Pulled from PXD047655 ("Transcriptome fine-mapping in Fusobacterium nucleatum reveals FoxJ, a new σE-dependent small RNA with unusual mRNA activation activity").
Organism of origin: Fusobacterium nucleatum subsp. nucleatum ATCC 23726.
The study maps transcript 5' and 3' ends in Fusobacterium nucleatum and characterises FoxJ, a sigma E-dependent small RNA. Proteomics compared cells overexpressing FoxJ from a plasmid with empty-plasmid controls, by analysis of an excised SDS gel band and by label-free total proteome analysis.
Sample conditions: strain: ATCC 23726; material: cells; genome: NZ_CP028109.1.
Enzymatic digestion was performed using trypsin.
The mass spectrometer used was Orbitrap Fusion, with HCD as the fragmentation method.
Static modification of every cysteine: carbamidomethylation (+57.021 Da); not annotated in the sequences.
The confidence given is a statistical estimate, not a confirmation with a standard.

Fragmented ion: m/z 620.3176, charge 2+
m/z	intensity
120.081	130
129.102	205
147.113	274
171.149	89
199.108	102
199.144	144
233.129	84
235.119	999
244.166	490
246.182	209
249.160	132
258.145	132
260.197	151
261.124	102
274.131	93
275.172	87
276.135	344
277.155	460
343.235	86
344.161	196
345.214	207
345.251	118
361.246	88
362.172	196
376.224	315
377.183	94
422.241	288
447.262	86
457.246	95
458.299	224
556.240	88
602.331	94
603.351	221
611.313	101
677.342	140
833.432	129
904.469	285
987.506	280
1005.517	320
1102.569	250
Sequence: HPTAGVTAIGCR (0.90)
Elemental formula: C51H86N18O16S
Calculated monoisotopic mass: 1238.6190 Da
Matched intensity: 32%
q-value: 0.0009
Matched peaks: [(235.119, "b2"), (258.145, "internal GVT"), (611.313, "p-H2O++"), (677.342, "y6"), (833.432, "y8"), (904.469, "y9"), (987.506, "y10-H2O"), (1005.517, "y10"), (1102.569, "y11")]